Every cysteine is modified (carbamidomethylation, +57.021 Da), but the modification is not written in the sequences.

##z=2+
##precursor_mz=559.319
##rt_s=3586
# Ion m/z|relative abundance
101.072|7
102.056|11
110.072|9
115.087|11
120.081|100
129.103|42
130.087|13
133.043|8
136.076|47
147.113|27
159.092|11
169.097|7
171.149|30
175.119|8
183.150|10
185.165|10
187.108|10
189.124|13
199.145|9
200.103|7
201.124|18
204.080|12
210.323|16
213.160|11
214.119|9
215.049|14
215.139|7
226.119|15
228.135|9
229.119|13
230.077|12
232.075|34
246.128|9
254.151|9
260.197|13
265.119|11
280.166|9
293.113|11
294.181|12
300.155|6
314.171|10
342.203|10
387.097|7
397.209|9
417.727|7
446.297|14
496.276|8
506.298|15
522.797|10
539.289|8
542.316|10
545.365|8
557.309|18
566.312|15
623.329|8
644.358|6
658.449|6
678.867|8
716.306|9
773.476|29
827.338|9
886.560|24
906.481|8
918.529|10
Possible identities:
* ACLDLVSVLK: almost certain
Modifications: only the fixed ones | Elemental formula: C49H88N12O15S | Calculated monoisotopic mass: 1116.6213 Da | Share of listed intensity explained: 25% | Backbone bonds with an ion: 7 of 9 | Order not shown by the fragments: A1-C2, S7-V8
Annotation: 129.103 [y(1)-H2O], 130.087 [y(1)-NH3], 133.043 [immonium C(cam)], 147.113 [y(1)], 204.080 [a(2)], 232.075 [b(2)], 260.197 [y(2)], 446.297 [y(4)], 545.365 [y(5)], 658.449 [y(6)], 773.476 [y(7)], 886.560 [y(8)]

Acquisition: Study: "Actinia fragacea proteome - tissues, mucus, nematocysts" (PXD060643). Source species: Actinia fragacea. Conditions of this sample: extract: SDT buffer protein extract, trypsin digest. The protein sample was treated with trypsin for digestion. Instrument: Q Exactive HF; fragmentation: HCD.